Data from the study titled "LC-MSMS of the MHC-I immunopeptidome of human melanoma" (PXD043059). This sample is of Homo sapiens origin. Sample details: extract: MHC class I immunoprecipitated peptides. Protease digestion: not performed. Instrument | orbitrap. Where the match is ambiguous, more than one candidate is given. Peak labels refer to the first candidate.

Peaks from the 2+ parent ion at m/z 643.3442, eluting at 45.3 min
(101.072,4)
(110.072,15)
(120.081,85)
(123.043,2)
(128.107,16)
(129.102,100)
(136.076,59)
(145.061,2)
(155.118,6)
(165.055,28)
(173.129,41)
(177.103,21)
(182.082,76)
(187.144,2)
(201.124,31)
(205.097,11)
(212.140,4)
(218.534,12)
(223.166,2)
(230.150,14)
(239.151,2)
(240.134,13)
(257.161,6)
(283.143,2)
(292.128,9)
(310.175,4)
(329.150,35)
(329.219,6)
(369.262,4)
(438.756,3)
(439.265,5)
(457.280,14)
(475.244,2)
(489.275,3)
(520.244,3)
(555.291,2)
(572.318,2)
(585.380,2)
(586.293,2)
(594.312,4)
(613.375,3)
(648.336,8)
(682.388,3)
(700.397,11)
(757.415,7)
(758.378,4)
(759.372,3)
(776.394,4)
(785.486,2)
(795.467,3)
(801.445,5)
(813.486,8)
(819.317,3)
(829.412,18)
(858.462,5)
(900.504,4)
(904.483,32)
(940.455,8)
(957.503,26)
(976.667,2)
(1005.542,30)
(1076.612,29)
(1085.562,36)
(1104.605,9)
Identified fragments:
182.082 → y1 +Y
329.150 → y2 +F
586.293 → y5 +LSG
829.412 → y7 +KD
1085.562 → y9 +KQ
201.124 → b2 +VT
329.219 → b3 +K
457.280 → b4 +Q
585.380 → b5 +K
700.397 → b6 +D
813.486 → b7 +L
900.504 → b8 +S
1104.605 → b10 +GF
940.455 → y8-NH3
439.265 → b4-H2O
682.388 → b6-H2O
795.467 → b7-H2O
173.129 → a2
785.486 → a7
1076.612 → a10
145.061 → int(SG)
177.103 → int(GF-CO)
205.097 → int(GF)
212.140 → int(TK-H2O)
230.150 → int(TK)
257.161 → int(KQ)
292.128 → int(SGF)
101.072 → imm(Q)
120.081 → imm(F)
136.076 → imm(Y)
ID: VTKQKDLSGFY (confident)
Chemical formula: C59H92N14O18 | Monoisotopic mass: 1284.6714 Da | Matched intensity: 61% | Bond coverage: 9 of 10 | From protein: Nuclear speckle splicing regulatory protein 1 (NSRP1, Q9H0G5) | Protein positions: 174-184 | Species: Homo sapiens | Neutral mass: 1284.674 Da | Residues the ladder does not order: V1-T2